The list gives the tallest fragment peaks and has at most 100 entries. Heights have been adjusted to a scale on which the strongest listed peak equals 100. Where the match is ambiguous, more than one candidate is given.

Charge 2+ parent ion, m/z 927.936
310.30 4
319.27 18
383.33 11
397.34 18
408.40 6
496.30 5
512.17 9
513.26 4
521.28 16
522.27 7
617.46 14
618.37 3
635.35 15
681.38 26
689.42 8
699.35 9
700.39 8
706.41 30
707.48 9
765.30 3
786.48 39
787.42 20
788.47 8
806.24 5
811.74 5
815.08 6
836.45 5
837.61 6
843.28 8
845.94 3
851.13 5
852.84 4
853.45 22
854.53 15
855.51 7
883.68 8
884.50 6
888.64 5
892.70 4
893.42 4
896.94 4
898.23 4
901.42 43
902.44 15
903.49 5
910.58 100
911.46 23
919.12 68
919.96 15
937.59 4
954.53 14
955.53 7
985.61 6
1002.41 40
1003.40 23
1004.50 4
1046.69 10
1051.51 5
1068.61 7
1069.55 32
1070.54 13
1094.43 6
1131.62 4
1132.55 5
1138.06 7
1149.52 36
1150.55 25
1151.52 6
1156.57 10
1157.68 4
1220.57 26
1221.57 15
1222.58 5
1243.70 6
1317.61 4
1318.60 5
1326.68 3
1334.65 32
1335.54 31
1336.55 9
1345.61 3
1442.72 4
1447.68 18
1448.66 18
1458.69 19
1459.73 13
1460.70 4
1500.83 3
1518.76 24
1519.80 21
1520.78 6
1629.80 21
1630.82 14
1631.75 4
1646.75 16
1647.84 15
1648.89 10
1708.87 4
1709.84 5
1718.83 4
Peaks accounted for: y2 +YK = 310.30; y3 +S = 397.34; y6 +STN = 699.35; y7 +S = 786.48; y8 +N[Deamidated] = 901.42; y9 +T = 1002.41; y10 +F = 1149.52; y11 +A = 1220.57; y12 +N = 1334.65; y13 +L = 1447.68; y14 +A = 1518.76; y15 +Q = 1646.75; b5 = 521.28; b6 +N = 635.35; b7 +A = 706.41; b8 +F = 853.45; b9 +T = 954.53; b10 +N[Deamidated] = 1069.55; b11 +S = 1156.57; b12 +S = 1243.70; b14 +TN = 1458.69; b16 +SY = 1708.87; y6-H2O = 681.38; y10-H2O = 1131.62; y10-NH3 = 1132.55; y12-NH3 = 1317.61; y14-H2O = 1500.83; y15-NH3 = 1629.80; b3-H2O = 319.27; b6-H2O = 617.46; b7-NH3 = 689.42; b8-NH3 = 836.45; b9-NH3 = 937.59; b10-H2O = 1051.51; b13-H2O = 1326.68; precursor-H2O^2 = 919.12; b5 isotope = 522.27; b7 isotope = 707.48; y7 isotope = 787.42; b8 isotope = 854.53; y8 isotope = 902.44; b9 isotope = 955.53; y9 isotope = 1003.40; b10 isotope = 1070.54; y10 isotope = 1150.55; b11 isotope = 1157.68; y11 isotope = 1221.57; y12 isotope = 1335.54; y13 isotope = 1448.66; b14 isotope = 1459.73; y14 isotope = 1519.80; y15-NH3 isotope = 1630.82; y15 isotope = 1647.84; b16 isotope = 1709.84
Plausible peptides:
1. HAQALNAFTN[Deamidated]SSTNSYK: favoured, 80%
2. HAQALNAFTNSSTN[Deamidated]SYK: outside chance, 15%
The site of the modification is ambiguous.
Measured neutral mass: 1853.857 Da

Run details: The study covers Bathymodiolus thermophilus and Bathymodiolus azoricus. Recorded for this sample: material: gill tissue. Cleavage enzyme: trypsin. MS2 resolution: low (0.5 m/z tolerance).